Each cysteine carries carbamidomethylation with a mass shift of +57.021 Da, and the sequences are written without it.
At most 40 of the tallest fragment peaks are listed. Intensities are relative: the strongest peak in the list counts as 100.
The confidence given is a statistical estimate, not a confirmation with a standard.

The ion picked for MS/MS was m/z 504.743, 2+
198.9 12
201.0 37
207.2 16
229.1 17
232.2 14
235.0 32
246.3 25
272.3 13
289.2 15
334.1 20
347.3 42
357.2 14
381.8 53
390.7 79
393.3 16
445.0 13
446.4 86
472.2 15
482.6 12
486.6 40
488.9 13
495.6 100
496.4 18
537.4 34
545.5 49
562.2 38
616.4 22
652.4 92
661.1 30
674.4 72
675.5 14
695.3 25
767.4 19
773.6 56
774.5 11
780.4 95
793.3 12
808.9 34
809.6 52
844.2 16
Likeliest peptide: DIQDGSFAR - near certain
Source protein: Ketol-acid reductoisomerase (NADP(+)) (ilvC, A0A136WBH6) | Protein positions: 281-289 | Residues whose order the peaks leave open: D1-I2, G5-S6, A8-R9
What each peak is: 229.1 (b(2)); 246.3 (y(2)); 357.2 (b(3)); 390.7 (y(7)++); 393.3 (y(3)); 472.2 (b(4)); 495.6 (p-H2O++); 537.4 (y(5)); 616.4 (b(6)); 652.4 (y(6)); 780.4 (y(7))

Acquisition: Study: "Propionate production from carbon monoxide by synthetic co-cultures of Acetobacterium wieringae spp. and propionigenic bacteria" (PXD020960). Species listed for the study: Acetobacterium wieringae and Anaerotignum neopropionicum DSM 3847. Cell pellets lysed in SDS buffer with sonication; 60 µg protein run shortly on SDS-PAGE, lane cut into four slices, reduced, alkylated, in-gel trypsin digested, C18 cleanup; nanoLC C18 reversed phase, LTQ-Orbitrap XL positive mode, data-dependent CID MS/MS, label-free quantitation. The sample: strain: Acetobacterium wieringae strain JM + Anaerotignum neopropionicum DSM 3847; material: cell pellet; treatment: carbon monoxide with 20 mM acetate; medium: basal medium with 1 mM formate, 0.1 g/L yeast extract, 20 mM acetate, CO/N2/CO2 (50:30:20) headspace; time: day 15; extract: SDS lysate, in-gel trypsin digest; fraction: gel slice 3. The peptides come from proteins digested with trypsin. Peptide fragmentation: CID. Expect fragment mass errors of up to 0.5 m/z.